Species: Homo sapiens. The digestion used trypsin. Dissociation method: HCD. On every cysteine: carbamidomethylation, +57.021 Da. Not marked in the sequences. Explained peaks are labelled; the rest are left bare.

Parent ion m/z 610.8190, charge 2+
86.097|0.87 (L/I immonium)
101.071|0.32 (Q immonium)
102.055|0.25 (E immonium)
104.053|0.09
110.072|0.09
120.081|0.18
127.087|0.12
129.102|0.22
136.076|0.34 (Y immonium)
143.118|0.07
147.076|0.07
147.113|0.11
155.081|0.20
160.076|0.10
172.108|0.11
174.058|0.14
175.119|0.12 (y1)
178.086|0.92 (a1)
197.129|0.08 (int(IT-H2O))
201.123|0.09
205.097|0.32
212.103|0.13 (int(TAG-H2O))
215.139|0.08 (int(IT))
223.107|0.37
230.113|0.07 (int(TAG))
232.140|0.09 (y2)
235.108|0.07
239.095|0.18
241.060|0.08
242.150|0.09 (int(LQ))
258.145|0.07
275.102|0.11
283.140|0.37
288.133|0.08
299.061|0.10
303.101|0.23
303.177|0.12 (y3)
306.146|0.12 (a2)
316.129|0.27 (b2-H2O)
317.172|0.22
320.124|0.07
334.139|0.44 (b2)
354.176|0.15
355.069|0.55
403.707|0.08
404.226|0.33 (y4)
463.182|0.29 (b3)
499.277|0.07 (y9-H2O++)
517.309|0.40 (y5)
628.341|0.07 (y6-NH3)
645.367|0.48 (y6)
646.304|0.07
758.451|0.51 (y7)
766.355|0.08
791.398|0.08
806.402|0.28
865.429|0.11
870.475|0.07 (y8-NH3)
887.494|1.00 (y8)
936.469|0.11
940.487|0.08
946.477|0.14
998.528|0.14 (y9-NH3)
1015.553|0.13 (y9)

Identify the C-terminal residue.
Arginine, R.

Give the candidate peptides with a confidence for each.
  [+42.0106]-YQELQITAGR | 0.99

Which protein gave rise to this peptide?
Keratin, type II cytoskeletal 1b (KRT77, Q7Z794), residues 361 to 370.

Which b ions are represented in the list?
b2 and b3.

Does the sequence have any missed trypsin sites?
None were missed.